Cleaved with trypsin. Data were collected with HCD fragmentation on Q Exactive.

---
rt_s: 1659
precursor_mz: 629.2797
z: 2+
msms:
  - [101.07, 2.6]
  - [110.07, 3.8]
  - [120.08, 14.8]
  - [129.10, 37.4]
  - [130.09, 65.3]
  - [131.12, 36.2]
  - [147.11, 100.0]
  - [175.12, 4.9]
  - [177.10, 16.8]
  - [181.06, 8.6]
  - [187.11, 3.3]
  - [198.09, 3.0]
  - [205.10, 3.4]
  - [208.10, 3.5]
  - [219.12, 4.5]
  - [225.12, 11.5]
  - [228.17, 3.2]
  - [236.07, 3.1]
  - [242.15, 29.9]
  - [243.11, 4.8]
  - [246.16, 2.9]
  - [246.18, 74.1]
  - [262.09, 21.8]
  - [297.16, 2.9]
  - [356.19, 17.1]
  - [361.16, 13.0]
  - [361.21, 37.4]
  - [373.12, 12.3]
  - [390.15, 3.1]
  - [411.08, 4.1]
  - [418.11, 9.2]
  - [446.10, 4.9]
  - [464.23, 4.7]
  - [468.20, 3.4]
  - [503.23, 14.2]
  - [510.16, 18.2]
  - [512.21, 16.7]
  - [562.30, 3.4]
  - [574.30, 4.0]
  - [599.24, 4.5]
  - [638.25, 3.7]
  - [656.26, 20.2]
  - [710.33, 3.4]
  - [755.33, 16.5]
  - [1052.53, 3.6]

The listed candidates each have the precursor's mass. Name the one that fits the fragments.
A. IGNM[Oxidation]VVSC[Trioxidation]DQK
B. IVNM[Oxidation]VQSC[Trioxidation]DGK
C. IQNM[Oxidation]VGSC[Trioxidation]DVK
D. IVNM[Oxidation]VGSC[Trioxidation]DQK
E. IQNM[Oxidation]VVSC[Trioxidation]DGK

C, peptide IQNM[Oxidation]VGSC[Trioxidation]DVK. Matched ions (b and y): 1 for A, 1 for B, 10 for C, 1 for D and 6 for E.

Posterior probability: 90%
Ion assignments: 101.07 is Imm-Q, 129.10 is y1-H2O, 130.09 is y1-NH3, 147.11 is y1, 225.12 is b2-NH3, 228.17 is y2-H2O, 242.15 is b2, 243.11 is internal-QN, 246.18 is y2, 262.09 is internal-NM[Oxidation], 356.19 is b3, 361.16 is internal-NM[Oxidation]V, 361.21 is y3, 390.15 is internal-QNM[Oxidation], 411.08 is internal-GSC[Trioxidation]D, 503.23 is b4, 512.21 is y4, 599.24 is y5, 638.25 is y6-H2O, 656.26 is y6, 755.33 is y7